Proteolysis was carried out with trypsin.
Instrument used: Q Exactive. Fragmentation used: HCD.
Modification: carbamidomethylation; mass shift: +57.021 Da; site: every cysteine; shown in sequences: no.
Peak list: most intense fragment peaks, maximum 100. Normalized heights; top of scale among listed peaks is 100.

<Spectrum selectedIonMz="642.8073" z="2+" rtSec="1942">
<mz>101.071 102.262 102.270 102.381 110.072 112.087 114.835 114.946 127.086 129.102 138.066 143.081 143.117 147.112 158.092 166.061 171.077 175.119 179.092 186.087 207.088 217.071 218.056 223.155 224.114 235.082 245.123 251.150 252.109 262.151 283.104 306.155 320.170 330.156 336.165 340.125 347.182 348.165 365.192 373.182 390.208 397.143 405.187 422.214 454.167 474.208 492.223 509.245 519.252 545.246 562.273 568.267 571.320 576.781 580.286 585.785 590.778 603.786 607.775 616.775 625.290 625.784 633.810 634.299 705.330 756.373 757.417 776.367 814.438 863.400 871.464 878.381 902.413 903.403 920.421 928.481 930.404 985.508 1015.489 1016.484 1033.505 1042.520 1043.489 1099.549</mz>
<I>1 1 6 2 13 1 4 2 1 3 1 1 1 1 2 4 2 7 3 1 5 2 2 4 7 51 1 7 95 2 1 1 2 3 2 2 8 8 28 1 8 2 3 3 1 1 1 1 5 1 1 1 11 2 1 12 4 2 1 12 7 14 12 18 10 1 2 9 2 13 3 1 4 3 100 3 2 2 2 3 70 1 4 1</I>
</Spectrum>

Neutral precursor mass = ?
(m/z − 1.00728) × 2 = 1283.600 Da.

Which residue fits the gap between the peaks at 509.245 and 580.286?
Gap: 71.041 | Match: alanine (A) | Residue mass: 71.037

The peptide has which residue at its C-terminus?
R, arginine.

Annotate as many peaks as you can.
175.119 y1 +R, 262.151 y2 +S, 390.208 y3 +Q, 519.252 y4 +E, 705.330 y5 +W, 776.367 y6 +A, 863.400 y7 +S, 920.421 y8 +G, 1033.505 y9 +L, 585.785 y10(2+) +H, 252.109 b2 +NH, 365.192 b3 +L, 422.214 b4 +G, 509.245 b5 +S, 580.286 b6 +A, 158.092 y1-NH3, 245.123 y2-NH3, 373.182 y3-NH3, 902.413 y8-H2O, 1015.489 y9-H2O, 1016.484 y9-NH3, 576.781 y10-H2O(2+), 235.082 b2-NH3, 347.182 b3-H2O, 348.165 b3-NH3, 405.187 b4-NH3, 492.223 b5-NH3, 562.273 b6-H2O, 878.381 b8-NH3, 224.114 a2, 634.299 precursor-NH3(2+), 223.155 int. HL-CO, 251.150 int. HL, 101.071 immonium Q, 110.072 immonium H, 112.087 immonium R-NH3

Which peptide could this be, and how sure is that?
NHLGSAWEQSR
Estimated confidence: secure, 99%
Other candidates: nothing close